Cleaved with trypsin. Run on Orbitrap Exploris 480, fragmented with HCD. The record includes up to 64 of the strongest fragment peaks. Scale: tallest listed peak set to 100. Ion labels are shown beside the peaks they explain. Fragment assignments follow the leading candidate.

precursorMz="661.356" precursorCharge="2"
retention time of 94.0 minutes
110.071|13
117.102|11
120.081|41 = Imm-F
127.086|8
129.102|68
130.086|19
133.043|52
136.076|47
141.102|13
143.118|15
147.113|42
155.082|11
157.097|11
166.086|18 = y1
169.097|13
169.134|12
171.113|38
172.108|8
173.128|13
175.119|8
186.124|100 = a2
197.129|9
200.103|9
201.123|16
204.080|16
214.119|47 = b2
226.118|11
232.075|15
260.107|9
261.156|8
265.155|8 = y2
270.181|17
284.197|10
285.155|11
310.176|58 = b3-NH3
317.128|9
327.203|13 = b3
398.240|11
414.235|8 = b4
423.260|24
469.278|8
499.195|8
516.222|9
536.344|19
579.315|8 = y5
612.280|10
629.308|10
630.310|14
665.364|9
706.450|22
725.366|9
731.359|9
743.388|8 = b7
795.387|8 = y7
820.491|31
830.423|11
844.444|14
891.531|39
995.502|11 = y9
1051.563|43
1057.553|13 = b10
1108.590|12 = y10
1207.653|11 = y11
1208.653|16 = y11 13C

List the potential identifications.
NVLSLTDKGEVF (0.99)

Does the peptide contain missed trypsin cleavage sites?
Cleavage did not occur after K8; the total is 1.

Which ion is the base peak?
m/z: 186.124 | Ion: a2 | Description: the first 2 residues (NV), charge 1+, minus CO

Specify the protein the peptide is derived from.
Integrin beta-1 (ITGB1, P53712), residues 221 to 232.